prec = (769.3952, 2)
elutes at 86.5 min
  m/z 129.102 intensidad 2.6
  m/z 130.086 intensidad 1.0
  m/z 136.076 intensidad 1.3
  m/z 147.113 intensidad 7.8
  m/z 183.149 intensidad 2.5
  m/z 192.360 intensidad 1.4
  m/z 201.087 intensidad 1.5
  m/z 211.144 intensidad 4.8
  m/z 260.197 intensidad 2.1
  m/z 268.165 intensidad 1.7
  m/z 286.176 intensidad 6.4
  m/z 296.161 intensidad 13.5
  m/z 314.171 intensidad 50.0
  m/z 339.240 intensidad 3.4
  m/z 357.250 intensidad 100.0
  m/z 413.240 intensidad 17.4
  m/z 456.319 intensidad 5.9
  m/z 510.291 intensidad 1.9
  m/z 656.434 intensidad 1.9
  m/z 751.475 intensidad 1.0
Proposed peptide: AYTDLQQILESEK
Probability: 55%
Not ruled out: none found
Precursor neutral mass: 1536.776 Da
Ion assignments:
* 147.11 = y1
* 129.10 = y1-H2O
* 130.09 = y1-NH3
* 136.08 = Imm-Y

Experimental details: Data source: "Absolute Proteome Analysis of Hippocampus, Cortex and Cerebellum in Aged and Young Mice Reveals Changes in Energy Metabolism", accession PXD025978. Sample: Mus musculus. The sample: strain: C57BL/10J; extract: SDS lysate, MED FASP LysC and trypsin digest. The digesting enzyme was trypsin. The fragmentation method was HCD, and the measurements were made on Q Exactive HF.